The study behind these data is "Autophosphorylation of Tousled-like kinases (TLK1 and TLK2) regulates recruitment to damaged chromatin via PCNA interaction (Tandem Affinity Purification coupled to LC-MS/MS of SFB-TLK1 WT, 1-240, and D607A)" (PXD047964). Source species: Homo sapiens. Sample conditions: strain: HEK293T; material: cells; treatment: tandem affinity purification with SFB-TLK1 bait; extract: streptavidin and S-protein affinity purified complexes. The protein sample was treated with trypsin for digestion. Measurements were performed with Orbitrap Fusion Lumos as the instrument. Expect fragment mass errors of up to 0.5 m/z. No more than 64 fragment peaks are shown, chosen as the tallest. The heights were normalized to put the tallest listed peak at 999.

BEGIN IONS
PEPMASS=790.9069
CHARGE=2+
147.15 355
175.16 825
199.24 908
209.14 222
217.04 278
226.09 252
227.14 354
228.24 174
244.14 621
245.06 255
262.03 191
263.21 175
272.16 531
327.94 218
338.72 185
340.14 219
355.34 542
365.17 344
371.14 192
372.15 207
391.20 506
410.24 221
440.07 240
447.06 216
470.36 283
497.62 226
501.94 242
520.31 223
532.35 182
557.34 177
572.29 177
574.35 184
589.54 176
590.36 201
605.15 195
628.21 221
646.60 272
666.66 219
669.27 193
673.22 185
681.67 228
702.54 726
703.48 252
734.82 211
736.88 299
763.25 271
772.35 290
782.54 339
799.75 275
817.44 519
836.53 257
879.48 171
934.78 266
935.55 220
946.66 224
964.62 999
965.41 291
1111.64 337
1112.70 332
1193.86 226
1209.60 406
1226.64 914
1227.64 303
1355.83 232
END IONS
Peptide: LLQDFFNGRDLN[+0.9840]K
Estimated probability: 70%
Next best: LLQDFFN[+0.9840]GRDLNK (prob. 15%)
The peaks do not settle the modification site.
Taxon: Homo sapiens; Precursor neutral mass: 1579.799 Da
Annotation for the first candidate: y1 (147.15), a2 (199.24), b2 (227.14), y2-H2O (244.14), b3 (355.34), b4 (470.36), y6 (703.48), y7 (817.44), b8 (935.55), y8 (964.62), y9 (1111.64), y10-NH3 (1209.60), y10 (1226.64), y10 isotope (1227.64)